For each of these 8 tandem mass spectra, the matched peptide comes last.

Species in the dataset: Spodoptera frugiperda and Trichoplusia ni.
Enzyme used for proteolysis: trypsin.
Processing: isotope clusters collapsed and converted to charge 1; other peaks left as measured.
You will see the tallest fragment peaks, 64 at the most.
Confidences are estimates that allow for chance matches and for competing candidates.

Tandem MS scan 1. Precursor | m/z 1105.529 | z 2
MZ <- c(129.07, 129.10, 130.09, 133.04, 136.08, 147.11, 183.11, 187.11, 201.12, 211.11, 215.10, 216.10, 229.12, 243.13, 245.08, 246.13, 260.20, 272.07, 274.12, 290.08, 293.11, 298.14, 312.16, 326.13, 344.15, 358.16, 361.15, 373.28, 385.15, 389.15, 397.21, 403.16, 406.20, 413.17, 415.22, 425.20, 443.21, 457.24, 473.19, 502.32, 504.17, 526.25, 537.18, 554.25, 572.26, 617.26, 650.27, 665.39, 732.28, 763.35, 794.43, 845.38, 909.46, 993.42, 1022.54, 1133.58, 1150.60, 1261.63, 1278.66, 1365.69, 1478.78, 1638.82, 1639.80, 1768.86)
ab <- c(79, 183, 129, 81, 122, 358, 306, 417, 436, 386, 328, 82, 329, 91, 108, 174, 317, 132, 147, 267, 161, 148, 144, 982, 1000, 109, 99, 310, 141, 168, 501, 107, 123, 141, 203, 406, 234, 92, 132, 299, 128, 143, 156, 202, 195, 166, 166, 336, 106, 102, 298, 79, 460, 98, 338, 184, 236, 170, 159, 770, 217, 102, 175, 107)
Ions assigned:
147.11	y1 +K
260.20	y2 +L
373.28	y3 +L
502.32	y4 +E
665.39	y5 +Y
794.43	y6 +E
909.46	y7 +D
1022.54	y8 +I
1150.60	y9 +Q
1278.66	y10 +Q
1365.69	y11 +S
1478.78	y12 +L
1638.82	y13 +C[Carbamidomethyl]
229.12	b2 +EV
344.15	b3 +D
443.21	b4 +V
572.26	b5 +E
732.28	b6 +C[Carbamidomethyl]
845.38	b7 +L
129.10	y1-H2O
130.09	y1-NH3
1133.58	y9-NH3
1261.63	y10-NH3
211.11	b2-H2O
326.13	b3-H2O
425.20	b4-H2O
554.25	b5-H2O
201.12	a2
415.22	a4
187.11	VD-CO internal
215.10	VD internal
216.10	SQ internal
243.13	EL internal
245.08	DE internal
246.13	C[Carbamidomethyl]L-CO internal
272.07	EC[Carbamidomethyl]-H2O internal
274.12	C[Carbamidomethyl]L internal
290.08	EC[Carbamidomethyl] internal
293.11	EY internal
358.16	IDE internal
361.15	C[Carbamidomethyl]LS internal
385.15	EC[Carbamidomethyl]L-H2O internal
389.15	VEC[Carbamidomethyl] internal
403.16	EC[Carbamidomethyl]L internal
406.20	YEL internal
457.24	LSQQ internal
504.17	DVEC[Carbamidomethyl] internal
537.18	DEYE internal
133.04	C(cam) immonium
136.08	Y immonium
Proposed peptides:
1) EVDVEC[Carbamidomethyl]LSQQIDEYELLK: 0.99

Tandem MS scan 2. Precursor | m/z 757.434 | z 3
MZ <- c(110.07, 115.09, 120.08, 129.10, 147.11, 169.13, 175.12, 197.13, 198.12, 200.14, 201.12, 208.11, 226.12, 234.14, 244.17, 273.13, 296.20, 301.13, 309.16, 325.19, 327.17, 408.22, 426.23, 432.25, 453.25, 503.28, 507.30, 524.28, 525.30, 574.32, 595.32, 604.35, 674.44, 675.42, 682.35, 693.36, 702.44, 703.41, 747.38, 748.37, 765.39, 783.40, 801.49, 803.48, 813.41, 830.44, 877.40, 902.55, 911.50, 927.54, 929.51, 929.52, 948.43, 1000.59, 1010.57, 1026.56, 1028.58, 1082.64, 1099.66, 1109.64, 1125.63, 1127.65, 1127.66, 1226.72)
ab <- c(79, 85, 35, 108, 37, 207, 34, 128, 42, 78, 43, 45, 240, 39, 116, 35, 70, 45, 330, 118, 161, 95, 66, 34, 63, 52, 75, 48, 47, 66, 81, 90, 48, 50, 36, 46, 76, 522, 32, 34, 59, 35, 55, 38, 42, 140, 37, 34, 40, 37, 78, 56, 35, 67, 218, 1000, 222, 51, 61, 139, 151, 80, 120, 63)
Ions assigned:
147.11	y1 +K
244.17	y2 +P
432.25	y4 +ST
503.28	y5 +A
574.32	y6 +A
830.44	y8 +QQ
929.51	y9 +V
1026.56	y10 +P
1125.63	y11 +V
226.12	b2 +QP
129.10	y1-H2O
813.41	y8-NH3
208.11	b2-H2O
408.22	b4-NH3
604.35	b6-NH3
703.41	b7-NH3
927.54	b9-H2O
1028.58	b10-H2O
1127.66	b11-H2O
1226.72	b12-H2O
198.12	a2
169.13	PV-CO internal
197.13	PV internal
200.14	AK internal
201.12	TV internal
296.20	PVV internal
309.16	PQT-H2O internal
325.19	VPQ internal
327.17	PQT internal
426.23	VPQT internal
453.25	PVQQ internal
524.28	PVQQA internal
525.30	PQTVV internal
595.32	PVQQAA internal
Proposed peptides:
1) QPAKPVVPQTVVPVQQAASTPK: 0.90

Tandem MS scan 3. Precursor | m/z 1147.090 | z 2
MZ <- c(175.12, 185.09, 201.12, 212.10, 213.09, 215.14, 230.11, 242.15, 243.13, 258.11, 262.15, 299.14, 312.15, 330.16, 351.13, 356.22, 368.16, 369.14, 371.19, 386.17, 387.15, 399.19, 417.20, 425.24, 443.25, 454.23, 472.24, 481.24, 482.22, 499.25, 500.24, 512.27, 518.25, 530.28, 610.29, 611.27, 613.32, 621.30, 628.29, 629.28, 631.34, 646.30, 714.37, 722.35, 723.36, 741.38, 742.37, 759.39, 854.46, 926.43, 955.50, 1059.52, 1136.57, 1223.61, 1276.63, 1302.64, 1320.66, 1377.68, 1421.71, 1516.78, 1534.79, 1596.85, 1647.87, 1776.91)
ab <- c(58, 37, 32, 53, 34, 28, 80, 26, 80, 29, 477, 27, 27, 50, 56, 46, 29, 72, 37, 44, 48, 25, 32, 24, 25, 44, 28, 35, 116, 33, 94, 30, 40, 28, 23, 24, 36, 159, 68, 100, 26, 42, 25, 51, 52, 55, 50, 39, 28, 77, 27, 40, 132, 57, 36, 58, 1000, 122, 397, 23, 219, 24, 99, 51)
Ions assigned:
175.12	y1 +R
262.15	y2 +S
621.30	y5 +PFD
722.35	y6 +T
926.43	y8 +GF
1136.57	y10 +PL
1223.61	y11 +S
1320.66	y12 +P
1421.71	y13 +T
1534.79	y14 +L
1647.87	y15 +L
1776.91	y16 +E
230.11	b2 +QT
646.30	b6
759.39	b7 +L
1302.64	y12-H2O
1516.78	y14-H2O
212.10	b2-H2O
213.09	b2-NH3
299.14	b3-H2O
386.17	b4-H2O
387.15	b4-NH3
499.25	b5-H2O
500.24	b5-NH3
628.29	b6-H2O
629.28	b6-NH3
741.38	b7-H2O
742.37	b7-NH3
854.46	b8-H2O
955.50	b9-H2O
185.09	PS internal
201.12	SL internal
215.14	LT internal
243.13	LE internal
312.15	SLE-H2O internal
330.16	SLE internal
356.22	LEL internal
417.20	SSLE internal
443.25	SLEL internal
Proposed peptides:
1) QTSSLELLTPSPLGFTPFDSR: 0.99

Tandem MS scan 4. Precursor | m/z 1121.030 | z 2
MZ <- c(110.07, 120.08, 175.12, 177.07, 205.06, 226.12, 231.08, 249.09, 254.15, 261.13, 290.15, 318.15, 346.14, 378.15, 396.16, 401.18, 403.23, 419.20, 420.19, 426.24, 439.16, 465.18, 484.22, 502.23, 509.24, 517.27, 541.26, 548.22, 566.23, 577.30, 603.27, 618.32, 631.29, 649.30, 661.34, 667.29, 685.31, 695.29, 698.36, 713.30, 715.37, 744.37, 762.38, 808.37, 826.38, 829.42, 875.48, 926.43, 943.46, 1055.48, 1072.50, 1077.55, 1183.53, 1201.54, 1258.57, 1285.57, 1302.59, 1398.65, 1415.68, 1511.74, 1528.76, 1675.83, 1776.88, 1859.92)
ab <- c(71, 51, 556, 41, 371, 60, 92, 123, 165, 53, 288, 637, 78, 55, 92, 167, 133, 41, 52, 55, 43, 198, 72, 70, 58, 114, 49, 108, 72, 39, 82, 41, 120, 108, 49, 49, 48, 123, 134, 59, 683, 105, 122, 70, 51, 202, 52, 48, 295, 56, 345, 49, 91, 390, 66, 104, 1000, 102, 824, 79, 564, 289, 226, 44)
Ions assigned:
175.12	y1 +R
403.23	y3 +LD
517.27	y4 +N
618.32	y5 +T
715.37	y6 +P
829.42	y7 +N
943.46	y8 +N
1072.50	y9 +E
1201.54	y10 +E
1302.59	y11 +T
1415.68	y12 +L
1528.76	y13 +L
1675.83	y14 +F
1776.88	y15 +T
205.06	b2 +M[Oxidation]G
318.15	b3 +L
465.18	b4 +M[Oxidation]
566.23	b5 +T
713.30	b6 +F
826.38	b7 +L
926.43	y8-NH3
1055.48	y9-NH3
1183.53	y10-H2O
1285.57	y11-NH3
1398.65	y12-NH3
1511.74	y13-NH3
1859.92	y16-CH4SO
254.15	b3-CH4SO
401.18	b4-CH4SO
502.23	b5-CH4SO
548.22	b5-H2O
649.30	b6-CH4SO
695.29	b6-H2O
762.38	b7-CH4SO
808.37	b7-H2O
177.07	a2
685.31	a6
231.08	M[Oxidation]T-H2O internal
249.09	M[Oxidation]T internal
261.13	LM[Oxidation] internal
378.15	M[Oxidation]TF-H2O internal
396.16	M[Oxidation]TF internal
419.20	GLM[Oxidation]T internal
509.24	LM[Oxidation]TF internal
541.26	PTNLD internal
120.08	F immonium
Proposed peptides:
1) M[Oxidation]GLM[Oxidation]TFLLTEENNPTNLDR: 0.99

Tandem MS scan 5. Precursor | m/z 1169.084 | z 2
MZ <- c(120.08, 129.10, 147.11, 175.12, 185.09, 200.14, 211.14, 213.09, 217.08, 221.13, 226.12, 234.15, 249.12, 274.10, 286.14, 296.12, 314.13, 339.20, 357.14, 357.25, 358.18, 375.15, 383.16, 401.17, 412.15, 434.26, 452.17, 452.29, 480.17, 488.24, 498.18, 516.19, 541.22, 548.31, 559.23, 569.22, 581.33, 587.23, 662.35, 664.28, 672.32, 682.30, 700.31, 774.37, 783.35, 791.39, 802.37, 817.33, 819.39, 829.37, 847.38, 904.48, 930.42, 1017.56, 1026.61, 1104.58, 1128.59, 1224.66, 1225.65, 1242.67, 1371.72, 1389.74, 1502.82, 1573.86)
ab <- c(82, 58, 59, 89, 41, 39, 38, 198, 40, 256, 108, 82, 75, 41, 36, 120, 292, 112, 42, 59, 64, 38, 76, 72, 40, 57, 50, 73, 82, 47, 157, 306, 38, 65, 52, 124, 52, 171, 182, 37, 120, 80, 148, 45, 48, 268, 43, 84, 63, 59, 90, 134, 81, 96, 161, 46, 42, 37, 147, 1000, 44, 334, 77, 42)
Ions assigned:
147.11	y1 +K
234.15	y2 +S
434.26	y4 +SL
548.31	y5 +N
662.35	y6 +N
791.39	y7 +E
904.48	y8 +I
1017.56	y9 +L
1242.67	y11 +PQ
1389.74	y12 +F
1502.82	y13 +L
1573.86	y14 +A
249.12	b2 +TF
129.10	y1-H2O
774.37	y7-NH3
1128.59	y10-NH3
1224.66	y11-H2O
1225.65	y11-NH3
1371.72	y12-H2O
817.33	b8-H2O
930.42	b9-H2O
221.13	a2
185.09	PD-CO internal
213.09	PD internal
217.08	DT internal
226.12	PQ internal
274.10	SDA internal
296.12	PDT-H2O internal
314.13	PDT internal
339.20	PQL internal
375.15	TSDA internal
401.17	PDTS internal
452.29	PQLI internal
516.19	PDTSD internal
581.33	PQLIE internal
587.23	PDTSDA internal
120.08	F immonium
Proposed peptides:
1) TFPDTSDALFPQLIENNSLSK: 0.99

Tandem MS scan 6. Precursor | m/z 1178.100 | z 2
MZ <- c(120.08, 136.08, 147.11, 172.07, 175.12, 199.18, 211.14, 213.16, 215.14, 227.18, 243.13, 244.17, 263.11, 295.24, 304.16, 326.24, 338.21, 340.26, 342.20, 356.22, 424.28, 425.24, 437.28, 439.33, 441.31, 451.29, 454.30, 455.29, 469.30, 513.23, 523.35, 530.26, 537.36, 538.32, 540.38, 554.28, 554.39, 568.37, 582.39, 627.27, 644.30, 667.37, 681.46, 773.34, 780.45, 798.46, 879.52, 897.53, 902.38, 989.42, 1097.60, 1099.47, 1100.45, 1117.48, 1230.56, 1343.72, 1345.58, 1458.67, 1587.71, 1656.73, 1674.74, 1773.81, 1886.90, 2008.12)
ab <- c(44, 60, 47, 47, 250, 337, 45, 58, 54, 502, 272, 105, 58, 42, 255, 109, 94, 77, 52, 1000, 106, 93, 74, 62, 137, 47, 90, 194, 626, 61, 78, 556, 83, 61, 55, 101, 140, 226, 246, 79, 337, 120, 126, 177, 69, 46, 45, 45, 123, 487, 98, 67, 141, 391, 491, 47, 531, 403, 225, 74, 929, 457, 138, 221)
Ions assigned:
175.12	y1 +R
304.16	y2 +E
530.26	y4 +PE
644.30	y5 +N
773.34	y6 +E
902.38	y7 +E
989.42	y8 +S
1117.48	y9 +Q
1230.56	y10 +I
1345.58	y11 +D
1458.67	y12 +L
1587.71	y13 +E
1674.74	y14 +S
1773.81	y15 +V
1886.90	y16 +L
227.18	b2 +LL
356.22	b3 +E
469.30	b4 +L
582.39	b5 +L
681.46	b6 +V
897.53	b8 +SE
513.23	y4-NH3
627.27	y5-NH3
1099.47	y9-H2O
1100.45	y9-NH3
1656.73	y14-H2O
338.21	b3-H2O
451.29	b4-H2O
879.52	b8-H2O
199.18	a2
441.31	a4
554.39	a5
213.16	LV internal
215.14	LE-CO internal
243.13	LE internal
326.24	LLV internal
342.20	LDI internal
455.29	ELLV internal
Proposed peptides:
1) LLELLVSELDIQSEENPEER: 0.99

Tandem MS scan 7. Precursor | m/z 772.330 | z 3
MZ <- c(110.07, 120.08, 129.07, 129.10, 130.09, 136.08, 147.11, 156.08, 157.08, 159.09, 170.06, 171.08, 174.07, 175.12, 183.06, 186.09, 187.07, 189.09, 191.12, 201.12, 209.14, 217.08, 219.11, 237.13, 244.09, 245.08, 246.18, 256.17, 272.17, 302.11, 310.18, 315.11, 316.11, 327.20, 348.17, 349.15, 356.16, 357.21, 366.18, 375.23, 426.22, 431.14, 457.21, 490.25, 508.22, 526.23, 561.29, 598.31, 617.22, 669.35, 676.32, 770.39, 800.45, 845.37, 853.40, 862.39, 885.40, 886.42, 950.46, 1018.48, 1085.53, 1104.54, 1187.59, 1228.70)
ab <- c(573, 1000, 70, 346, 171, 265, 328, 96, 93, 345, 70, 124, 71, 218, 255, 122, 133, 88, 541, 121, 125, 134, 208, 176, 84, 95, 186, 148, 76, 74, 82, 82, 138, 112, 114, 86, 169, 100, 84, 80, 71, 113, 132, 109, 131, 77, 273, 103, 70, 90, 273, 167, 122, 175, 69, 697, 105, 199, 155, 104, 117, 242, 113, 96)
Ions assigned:
147.11	y1 +K
246.18	y2 +V
375.23	y3 +E
490.25	y4 +D
561.29	y5 +A
676.32	y6 +D
862.39	y7 +W
1018.48	y9 +GV
219.11	b2 +AF
366.18	b3 +F
129.10	y1-H2O
130.09	y1-NH3
357.21	y3-H2O
845.37	y7-NH3
191.12	a2
187.07	DA internal
217.08	DE-CO internal
245.08	DE internal
316.11	ADE internal
431.14	DADE internal
110.07	H immonium
120.08	F immonium
159.09	W immonium
Proposed peptides:
1) AFFM[Oxidation]M[Oxidation]HDVDGNGVWDADEVK: 0.99

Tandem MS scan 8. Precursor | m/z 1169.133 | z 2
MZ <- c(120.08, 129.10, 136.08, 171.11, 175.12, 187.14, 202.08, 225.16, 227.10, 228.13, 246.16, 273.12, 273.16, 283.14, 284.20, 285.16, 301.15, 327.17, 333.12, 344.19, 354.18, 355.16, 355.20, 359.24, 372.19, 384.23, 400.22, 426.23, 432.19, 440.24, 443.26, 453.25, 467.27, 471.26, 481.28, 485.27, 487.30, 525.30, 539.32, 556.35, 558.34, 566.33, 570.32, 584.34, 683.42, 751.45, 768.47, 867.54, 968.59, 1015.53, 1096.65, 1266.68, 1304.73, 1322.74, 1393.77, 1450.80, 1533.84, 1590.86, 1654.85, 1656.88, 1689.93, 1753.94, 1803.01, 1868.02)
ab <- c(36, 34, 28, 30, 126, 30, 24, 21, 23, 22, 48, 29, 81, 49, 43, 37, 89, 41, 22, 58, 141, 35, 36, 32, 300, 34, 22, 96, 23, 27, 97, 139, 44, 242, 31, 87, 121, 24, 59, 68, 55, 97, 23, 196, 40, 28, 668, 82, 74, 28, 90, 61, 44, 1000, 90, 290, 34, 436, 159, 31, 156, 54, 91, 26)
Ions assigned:
175.12	y1 +R
246.16	y2 +A
359.24	y3 +L
487.30	y5 +GA
558.34	y6 +A
768.47	y8 +PL
867.54	y9 +V
968.59	y10 +T
1096.65	y11 +Q
1322.74	y13 +PE
1393.77	y14 +A
1450.80	y15 +G
1654.85	y17 +GM[Oxidation]
1753.94	y18 +V
202.08	b3 +SGG
301.15	b4 +V
372.19	b5 +A
471.26	b6 +V
584.34	b7 +L
683.42	b8 +V
1015.53	b12
751.45	y8-NH3
1304.73	y13-H2O
1533.84	y16-CH4SO
1590.86	y17-CH4SO
1689.93	y18-CH4SO
1803.01	y19-CH4SO
283.14	b4-H2O
354.18	b5-H2O
453.25	b6-H2O
566.33	b7-H2O
273.16	a4
344.19	a5
443.26	a6
556.35	a7
171.11	VA internal
227.10	PE internal
228.13	GVA internal
284.20	AVL internal
285.16	GGVA internal
333.12	GM[Oxidation]GA internal
355.16	PEQ internal
426.23	QTVP internal
Proposed peptides:
1) SGGVAVLVGM[Oxidation]GAPEQTVPLAGALAR: 0.99